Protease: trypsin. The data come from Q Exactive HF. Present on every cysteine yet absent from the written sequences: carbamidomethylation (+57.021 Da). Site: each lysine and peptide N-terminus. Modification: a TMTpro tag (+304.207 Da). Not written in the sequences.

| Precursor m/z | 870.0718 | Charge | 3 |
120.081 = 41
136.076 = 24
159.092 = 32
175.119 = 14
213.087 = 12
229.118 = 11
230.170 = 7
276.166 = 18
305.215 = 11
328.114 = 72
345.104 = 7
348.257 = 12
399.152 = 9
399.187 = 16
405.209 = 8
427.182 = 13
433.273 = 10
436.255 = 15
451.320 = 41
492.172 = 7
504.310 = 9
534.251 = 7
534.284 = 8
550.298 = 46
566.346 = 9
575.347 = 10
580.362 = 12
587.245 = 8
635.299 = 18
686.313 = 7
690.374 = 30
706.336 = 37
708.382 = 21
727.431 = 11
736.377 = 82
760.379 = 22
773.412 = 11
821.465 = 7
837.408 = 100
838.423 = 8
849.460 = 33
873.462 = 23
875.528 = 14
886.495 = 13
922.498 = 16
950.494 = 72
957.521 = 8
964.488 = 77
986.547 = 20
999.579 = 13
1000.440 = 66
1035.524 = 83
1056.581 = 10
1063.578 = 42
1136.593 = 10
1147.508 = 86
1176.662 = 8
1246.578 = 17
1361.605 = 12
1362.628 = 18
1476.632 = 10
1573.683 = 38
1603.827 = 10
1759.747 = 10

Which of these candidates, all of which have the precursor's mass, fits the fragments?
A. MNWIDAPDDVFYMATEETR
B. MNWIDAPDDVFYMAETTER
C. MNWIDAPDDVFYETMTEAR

Best fit: A
How many b and y ions does each candidate match? 20 for A, 18 for B and 15 for C.

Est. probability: 0.99
Peak annotations:
F immonium	120.08
Y immonium	136.08
W immonium	159.09
y1	175.12
int(PD)	213.09
int(ID)	229.12
y2	276.17
whole tag	305.22
int(PDD)	328.11
int(DAPD)	399.15
y3	405.21
int(PDDV)	427.18
b1	436.26
y4	534.25
b2	550.30
y5	635.30
y6	706.34
a3	708.38
b3	736.38
a4	821.47
b4	849.46
b5	964.49
y8	1000.44
b6	1035.52
y9	1147.51
y10	1246.58
y11	1361.61
b9	1362.63
y12	1476.63
y13	1573.68
y15	1759.75